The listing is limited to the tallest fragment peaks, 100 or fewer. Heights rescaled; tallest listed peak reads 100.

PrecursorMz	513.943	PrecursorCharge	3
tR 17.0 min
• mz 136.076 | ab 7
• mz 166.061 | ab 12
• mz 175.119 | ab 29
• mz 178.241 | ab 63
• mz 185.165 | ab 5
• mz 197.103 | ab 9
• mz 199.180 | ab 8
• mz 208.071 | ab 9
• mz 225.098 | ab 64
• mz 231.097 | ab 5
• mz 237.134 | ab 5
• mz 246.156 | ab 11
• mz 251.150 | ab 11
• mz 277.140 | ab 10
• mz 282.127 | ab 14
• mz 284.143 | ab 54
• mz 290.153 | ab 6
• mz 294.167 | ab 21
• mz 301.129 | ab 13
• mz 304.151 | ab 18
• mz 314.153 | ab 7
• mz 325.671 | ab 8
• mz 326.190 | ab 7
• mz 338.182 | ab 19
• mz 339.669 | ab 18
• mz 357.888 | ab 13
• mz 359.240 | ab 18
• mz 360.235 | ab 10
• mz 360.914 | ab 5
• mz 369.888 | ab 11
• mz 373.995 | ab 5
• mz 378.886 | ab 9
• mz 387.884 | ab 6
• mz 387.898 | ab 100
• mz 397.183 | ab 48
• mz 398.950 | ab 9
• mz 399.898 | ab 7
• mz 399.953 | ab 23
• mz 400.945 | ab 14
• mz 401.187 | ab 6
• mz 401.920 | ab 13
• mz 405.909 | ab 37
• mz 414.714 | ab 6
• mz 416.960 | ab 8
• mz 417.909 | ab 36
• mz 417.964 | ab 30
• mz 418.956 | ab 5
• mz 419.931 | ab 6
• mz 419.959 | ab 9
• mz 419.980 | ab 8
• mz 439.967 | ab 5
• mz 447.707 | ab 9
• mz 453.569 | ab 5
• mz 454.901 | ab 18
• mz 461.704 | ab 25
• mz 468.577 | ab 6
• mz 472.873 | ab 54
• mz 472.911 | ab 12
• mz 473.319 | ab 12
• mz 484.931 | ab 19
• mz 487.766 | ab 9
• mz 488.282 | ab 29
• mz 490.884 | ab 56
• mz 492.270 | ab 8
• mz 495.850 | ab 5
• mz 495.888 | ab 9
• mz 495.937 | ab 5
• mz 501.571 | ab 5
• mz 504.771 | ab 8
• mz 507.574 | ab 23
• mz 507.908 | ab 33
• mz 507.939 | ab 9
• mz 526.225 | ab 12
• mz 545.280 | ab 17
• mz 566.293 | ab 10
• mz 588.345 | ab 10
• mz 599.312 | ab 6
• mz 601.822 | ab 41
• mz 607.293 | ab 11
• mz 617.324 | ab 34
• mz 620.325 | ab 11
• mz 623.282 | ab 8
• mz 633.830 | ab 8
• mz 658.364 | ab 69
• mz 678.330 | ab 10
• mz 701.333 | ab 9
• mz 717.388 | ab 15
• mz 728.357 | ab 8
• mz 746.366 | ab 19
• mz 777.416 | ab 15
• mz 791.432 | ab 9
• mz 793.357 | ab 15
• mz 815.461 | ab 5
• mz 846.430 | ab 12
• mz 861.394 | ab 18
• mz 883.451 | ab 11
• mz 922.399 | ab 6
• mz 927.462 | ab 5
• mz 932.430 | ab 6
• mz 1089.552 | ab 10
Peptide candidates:
1) SHIIDKEEDIGKR (0.99)
PTMs: none
Calculated mass: 1538.8053 Da
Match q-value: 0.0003
Source protein: Calcium-independent phospholipase A2-gamma (PNPLA8, Q9NP80)
Protein positions: 175-187
Order not shown by the fragments: G11-K12
Interpreted peaks: 175.12 is y1, 360.24 is y3, 473.32 is y4, 588.35 is y5, 717.39 is y6, 846.43 is y7, 487.77 is y8²⁺, 1089.55 is y9, 545.28 is y9²⁺, 601.82 is y10²⁺, 658.36 is y11²⁺, 484.93 is y12³⁺, 225.10 is b2, 338.18 is b3, 566.29 is b5, 414.71 is y7-H2O²⁺, 197.10 is a2, 507.94 is parent-H2O³⁺
Likely also present: HRPSEADEEELAR [z=3] - 246.16 is y2, 294.17 is b2, 359.24 is y3, 488.28 is y4, 607.29 is b5, 617.32 is y5, 678.33 is b6, 746.37 is y6, 793.36 is b7, 861.39 is y7, 922.40 is b8, 932.43 is y8

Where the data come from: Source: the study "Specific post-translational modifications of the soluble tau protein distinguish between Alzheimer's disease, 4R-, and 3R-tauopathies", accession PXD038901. The sample comes from Homo sapiens. Peptides were produced with trypsin as the protease. Instrument: Orbitrap Fusion Lumos; fragmentation: HCD.